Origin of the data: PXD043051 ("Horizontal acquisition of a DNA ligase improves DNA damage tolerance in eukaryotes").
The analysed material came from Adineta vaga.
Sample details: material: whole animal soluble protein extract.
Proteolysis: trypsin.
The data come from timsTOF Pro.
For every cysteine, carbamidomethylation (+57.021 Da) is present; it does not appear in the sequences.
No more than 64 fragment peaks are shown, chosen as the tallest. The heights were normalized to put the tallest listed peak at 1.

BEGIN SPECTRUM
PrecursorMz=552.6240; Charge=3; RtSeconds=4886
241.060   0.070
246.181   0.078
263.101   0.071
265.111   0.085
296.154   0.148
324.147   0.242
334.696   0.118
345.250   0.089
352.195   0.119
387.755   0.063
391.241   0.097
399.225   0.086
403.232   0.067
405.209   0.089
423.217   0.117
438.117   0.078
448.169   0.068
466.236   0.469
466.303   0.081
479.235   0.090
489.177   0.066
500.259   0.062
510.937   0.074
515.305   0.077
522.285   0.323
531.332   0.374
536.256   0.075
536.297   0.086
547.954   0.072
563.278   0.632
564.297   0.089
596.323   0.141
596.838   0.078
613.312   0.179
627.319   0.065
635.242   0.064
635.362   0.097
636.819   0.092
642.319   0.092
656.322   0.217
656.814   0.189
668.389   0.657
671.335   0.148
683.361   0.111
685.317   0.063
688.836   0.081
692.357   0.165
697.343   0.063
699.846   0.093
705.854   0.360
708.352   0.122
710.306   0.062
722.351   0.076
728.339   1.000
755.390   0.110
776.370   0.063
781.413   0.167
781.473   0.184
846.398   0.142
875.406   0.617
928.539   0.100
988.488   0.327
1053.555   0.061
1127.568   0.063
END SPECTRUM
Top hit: QIQNFD(-h2o)FLHWVVK
Match probability: 65%
Measured neutral mass: 1654.850 Da
Peak labels:
y2	246.181
y3	345.250
y4	531.332
y5	668.389
y5 2+	334.696
y6	781.473
y6 2+	391.241
y7	928.539
b6	728.339
b7	875.406
b8	988.488
b9 2+	563.278
b10 2+	656.322
b11 2+	705.854
b12 2+	755.390
b3-H2O	352.195
b4-H2O	466.236
b5-H2O	613.312
b11-NH3 2+	697.343
internal HW	324.147
internal HWV	423.217
internal HWVV	522.285
internal LHWV	536.297